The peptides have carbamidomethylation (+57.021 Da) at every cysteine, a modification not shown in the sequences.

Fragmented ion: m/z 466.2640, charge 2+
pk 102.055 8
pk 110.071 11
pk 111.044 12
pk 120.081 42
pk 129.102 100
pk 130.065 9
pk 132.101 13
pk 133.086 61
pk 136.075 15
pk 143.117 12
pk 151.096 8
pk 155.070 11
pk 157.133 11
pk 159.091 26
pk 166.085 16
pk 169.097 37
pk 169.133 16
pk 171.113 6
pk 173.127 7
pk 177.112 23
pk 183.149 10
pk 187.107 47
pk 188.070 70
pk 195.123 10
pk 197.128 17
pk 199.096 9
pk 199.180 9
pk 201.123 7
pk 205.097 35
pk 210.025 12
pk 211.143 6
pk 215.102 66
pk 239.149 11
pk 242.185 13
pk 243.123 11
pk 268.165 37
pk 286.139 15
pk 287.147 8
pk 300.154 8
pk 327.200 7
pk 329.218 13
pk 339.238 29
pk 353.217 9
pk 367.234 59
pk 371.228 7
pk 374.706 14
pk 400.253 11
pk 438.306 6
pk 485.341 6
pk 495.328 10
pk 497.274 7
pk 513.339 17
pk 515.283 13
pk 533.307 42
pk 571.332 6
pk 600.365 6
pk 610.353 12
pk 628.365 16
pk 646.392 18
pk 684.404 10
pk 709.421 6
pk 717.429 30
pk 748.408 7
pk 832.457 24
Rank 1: VDAIKSLW
Est. probability: 99%
Error: -4.3 ppm; Precursor neutral mass: 930.513 Da; Stretches of unproven order: K5-L7
Assignments:
159.091: imm(W)
187.107: a(2)
205.097: y(1)
215.102: b(2)
286.139: b(3)
300.154: int. DAI
329.218: int. IKS
400.253: int. AIKS
533.307: y(4)
646.392: y(5)
709.421: b(7)-H2O
717.429: y(6)
832.457: y(7)

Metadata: The analysed material came from Homo sapiens. Sample details: material: prefrontal cortex, sarkosyl-insoluble filament extract; clinical group: FTLD-TDP type C; extract: sarkosyl-insoluble, chymotrypsin digest; fraction: 1. Cleaved with chymotrypsin. Which instrument and fragmentation? Q Exactive Plus and HCD.